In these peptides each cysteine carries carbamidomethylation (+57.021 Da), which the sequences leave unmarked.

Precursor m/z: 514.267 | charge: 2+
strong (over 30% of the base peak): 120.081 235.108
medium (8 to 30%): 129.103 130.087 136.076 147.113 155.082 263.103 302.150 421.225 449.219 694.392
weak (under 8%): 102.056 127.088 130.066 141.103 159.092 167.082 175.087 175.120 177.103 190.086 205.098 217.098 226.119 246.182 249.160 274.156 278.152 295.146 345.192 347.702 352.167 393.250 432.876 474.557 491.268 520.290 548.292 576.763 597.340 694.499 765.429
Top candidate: DFAPGFFVK (confident, 99%)
PTMs: none
Monoisotopic mass: 1026.5175 Da
Intensity explained: 78%
Cleavages seen: 6 of 8
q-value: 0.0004
Neutral mass: 1026.519 Da
Residues the ladder does not order: D1-F2, G5-F6
Peak assignments: a2 = 235.108 | imm. F = 120.081 | internal PGF = 302.150 | b2 = 263.103 | internal PGFF = 449.219 | y6 = 694.392 | y1-H2O = 129.103 | internal PG = 155.082 | y1 = 147.113 | y1-NH3 = 130.087 | y5 = 597.340 | y3 = 393.250 | internal GF-CO = 177.103 | y2 = 246.182 | y6^2 = 347.702 | y7 = 765.429 | internal GFF = 352.167 | internal GF = 205.098 | internal FF = 295.146 | internal APG = 226.119 | internal PG-CO = 127.088

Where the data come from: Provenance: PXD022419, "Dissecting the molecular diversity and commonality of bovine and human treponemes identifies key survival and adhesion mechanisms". Sample details: material: cell pellet. Digestion: trypsin. The data come from Q Exactive.